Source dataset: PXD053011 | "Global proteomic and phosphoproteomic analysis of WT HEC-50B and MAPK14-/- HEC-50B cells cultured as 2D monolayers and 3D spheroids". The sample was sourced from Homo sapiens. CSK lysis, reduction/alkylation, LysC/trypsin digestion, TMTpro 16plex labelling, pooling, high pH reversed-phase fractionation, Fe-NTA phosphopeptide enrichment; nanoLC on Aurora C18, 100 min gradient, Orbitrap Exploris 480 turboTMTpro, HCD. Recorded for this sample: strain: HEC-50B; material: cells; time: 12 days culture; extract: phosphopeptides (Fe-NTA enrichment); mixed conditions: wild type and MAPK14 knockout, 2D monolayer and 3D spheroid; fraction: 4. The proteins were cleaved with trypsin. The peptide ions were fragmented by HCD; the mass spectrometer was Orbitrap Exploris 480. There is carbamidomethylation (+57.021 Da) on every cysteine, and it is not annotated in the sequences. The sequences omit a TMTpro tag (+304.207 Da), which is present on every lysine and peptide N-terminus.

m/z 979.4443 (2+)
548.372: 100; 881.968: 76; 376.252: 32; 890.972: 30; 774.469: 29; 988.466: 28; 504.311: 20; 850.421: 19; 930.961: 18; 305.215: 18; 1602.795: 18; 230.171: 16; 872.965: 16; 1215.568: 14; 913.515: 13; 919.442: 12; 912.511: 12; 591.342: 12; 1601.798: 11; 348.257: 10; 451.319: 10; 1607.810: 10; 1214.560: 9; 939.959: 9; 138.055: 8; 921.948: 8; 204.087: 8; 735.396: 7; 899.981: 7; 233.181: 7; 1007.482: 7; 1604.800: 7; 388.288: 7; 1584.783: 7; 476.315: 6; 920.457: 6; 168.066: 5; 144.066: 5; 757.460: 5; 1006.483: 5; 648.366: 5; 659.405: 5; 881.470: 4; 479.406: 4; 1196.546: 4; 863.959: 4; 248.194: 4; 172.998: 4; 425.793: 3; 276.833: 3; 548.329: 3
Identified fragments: y1 +K = 451.319, y2 +P = 548.372, y4 +PE = 774.469, b1 +A = 376.252, b2 +Q = 504.311, b3 +S = 591.342, b4 +G = 648.366, b5 +S = 735.396, b6 +D = 850.421, y3-H2O = 659.405, b7-H3PO4 = 919.442, a1 = 348.257, a2 = 476.315, intact tag = 305.215
Ranked matches:
1) AQSGSDS(ph)S(ph)PEPK [secure]
Calculated mass: 1956.8728 Da | Error: +0.6 ppm | Explained intensity: 41% | Backbone bonds with an ion: 9 of 11 | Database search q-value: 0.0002 | Species: Homo sapiens | Measured neutral mass: 1956.874 Da | Residues whose order the peaks leave open: P9-E10